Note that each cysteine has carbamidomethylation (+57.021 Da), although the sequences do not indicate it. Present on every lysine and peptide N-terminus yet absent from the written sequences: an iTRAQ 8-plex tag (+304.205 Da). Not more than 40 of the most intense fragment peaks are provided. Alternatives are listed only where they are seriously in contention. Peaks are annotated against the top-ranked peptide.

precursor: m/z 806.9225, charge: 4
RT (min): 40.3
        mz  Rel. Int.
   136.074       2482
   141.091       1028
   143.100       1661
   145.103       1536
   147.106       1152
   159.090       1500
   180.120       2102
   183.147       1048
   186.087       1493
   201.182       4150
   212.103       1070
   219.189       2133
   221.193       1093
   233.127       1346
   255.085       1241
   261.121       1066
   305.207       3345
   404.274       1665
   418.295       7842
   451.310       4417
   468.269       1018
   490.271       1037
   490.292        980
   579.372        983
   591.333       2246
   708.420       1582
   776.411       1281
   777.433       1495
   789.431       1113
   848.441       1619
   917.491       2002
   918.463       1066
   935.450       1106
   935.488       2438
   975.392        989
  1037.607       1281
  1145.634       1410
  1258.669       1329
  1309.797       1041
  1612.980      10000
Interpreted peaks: 136.074: immonium Y, 159.090: immonium W, 451.310: y(1), 490.292: b(2), 579.372: y(2), 591.333: b(3), 708.420: y(3), 777.433: b(4), 848.441: b(5), 917.491: b(6)-H2O, 918.463: b(6)-NH3, 935.488: b(6), 1145.634: b(8)
Possible peptides:
* GQTWASPILGQGQLDPYATDLEQK | 0.90
Modified residues: only the fixed ones; Calculated mass: 3223.6975 Da; Matched intensity: 31%; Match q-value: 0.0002; Order taken from the database: G1-Q2, P7-I8, L9-L21

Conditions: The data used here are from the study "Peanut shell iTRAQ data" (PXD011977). The sample material stems from Arachis hypogaea. The peptides result from digestion with trypsin. MS/MS acquired on TripleTOF 5600.